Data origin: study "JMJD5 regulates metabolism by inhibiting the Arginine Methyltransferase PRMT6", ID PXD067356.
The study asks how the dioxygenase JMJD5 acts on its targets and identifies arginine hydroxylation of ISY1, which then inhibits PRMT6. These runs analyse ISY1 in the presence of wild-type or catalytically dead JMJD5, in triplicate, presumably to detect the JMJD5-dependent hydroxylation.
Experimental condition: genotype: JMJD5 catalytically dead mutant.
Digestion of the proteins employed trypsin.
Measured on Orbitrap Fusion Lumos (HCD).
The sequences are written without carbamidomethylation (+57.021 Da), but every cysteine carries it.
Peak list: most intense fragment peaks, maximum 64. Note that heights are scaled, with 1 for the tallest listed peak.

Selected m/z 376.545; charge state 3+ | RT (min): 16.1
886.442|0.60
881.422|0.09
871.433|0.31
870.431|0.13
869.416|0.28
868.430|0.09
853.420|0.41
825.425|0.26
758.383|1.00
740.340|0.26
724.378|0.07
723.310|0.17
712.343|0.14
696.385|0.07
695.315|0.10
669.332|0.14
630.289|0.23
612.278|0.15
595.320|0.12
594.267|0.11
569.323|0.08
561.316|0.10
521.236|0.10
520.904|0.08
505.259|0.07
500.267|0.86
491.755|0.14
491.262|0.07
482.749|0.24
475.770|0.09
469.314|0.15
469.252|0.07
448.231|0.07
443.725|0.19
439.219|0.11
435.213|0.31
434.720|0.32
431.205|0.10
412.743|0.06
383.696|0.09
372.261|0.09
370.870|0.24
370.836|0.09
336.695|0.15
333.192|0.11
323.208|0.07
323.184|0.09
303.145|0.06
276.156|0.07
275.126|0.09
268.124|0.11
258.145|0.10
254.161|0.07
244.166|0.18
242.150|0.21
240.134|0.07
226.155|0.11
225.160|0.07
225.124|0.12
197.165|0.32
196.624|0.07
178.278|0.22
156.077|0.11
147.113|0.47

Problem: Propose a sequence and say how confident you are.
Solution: KLQYRYEK [99%]

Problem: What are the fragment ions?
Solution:
147.113  y1
225.160  b2-NH3
242.150  internal LQ
258.145  y2-H2O
276.156  y2
336.695  b5-NH3++
370.870  precursor-NH3+++
434.720  y6-H2O++
435.213  y6-NH3++
439.219  y3
443.725  y6++
448.231  internal QYR
482.749  b7-NH3++
491.262  b7++
491.755  y7-NH3++
500.267  y7++
561.316  internal LQYR
595.320  y4
612.278  internal YRYE
758.383  y5
868.430  y6-H2O
869.416  y6-NH3
886.442  y6

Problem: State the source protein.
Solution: Rap guanine nucleotide exchange factor 1 (RAPGEF1, Q13905, Homo sapiens), residues 735 to 742 (other genes whose proteins hold it: 1).

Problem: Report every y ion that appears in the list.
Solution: y1, y2, y3, y4, y5, y6 and y7.

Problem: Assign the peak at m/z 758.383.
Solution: The peak at m/z 758.383 is y5: the last 5 residues (YRYEK), charge 1+.

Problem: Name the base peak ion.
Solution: The signal at m/z 758.383 corresponds to y5, namely the last 5 residues (YRYEK), charge 1+.